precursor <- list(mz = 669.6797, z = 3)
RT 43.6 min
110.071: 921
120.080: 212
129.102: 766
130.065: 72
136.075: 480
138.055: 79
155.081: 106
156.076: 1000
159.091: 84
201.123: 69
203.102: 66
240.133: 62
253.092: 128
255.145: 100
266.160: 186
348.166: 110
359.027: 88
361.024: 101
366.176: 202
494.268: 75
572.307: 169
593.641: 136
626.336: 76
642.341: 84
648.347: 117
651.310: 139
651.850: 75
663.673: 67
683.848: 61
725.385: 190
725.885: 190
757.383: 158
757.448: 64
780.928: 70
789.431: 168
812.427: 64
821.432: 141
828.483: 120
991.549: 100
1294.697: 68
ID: LDHKFDLM[Oxidation]YAKRAFVH
Conf.: confident, 99%
Next best: -
Formula: C93H139N25O23S; Calculated mass: 2006.0196 Da; Error: -1.2 ppm; Explained intensity: 73%; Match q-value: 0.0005
Fragment assignments:
m/z 156.076: y1
m/z 255.145: y2
m/z 757.448: y6
m/z 828.483: y7
m/z 991.549: y8
m/z 626.336: y10++
m/z 683.848: y11++
m/z 757.383: y12++
m/z 821.432: y13++
m/z 593.641: y14+++
m/z 366.176: b3
m/z 494.268: b4
m/z 651.850: y11-CH4SO++
m/z 725.385: y12-CH4SO++
m/z 789.431: y13-CH4SO++
m/z 812.427: y13-H2O++
m/z 348.166: b3-H2O
m/z 201.123: a2
m/z 648.347: parent-CH4SO+++
m/z 663.673: parent-H2O+++
m/z 253.092: internal DH
m/z 266.160: internal HK
m/z 110.071: immonium H
m/z 120.080: immonium F
m/z 136.075: immonium Y
m/z 725.885: y12-CH4SO++ iso1

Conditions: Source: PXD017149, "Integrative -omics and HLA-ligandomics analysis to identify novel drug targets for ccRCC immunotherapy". Material from Homo sapiens was analysed. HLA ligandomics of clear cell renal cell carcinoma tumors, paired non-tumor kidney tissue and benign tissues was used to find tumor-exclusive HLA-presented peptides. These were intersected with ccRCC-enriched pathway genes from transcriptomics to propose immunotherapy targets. Protease treatment was omitted before the peptides were measured. Fragmentation by HCD; spectra measured on LTQ Orbitrap.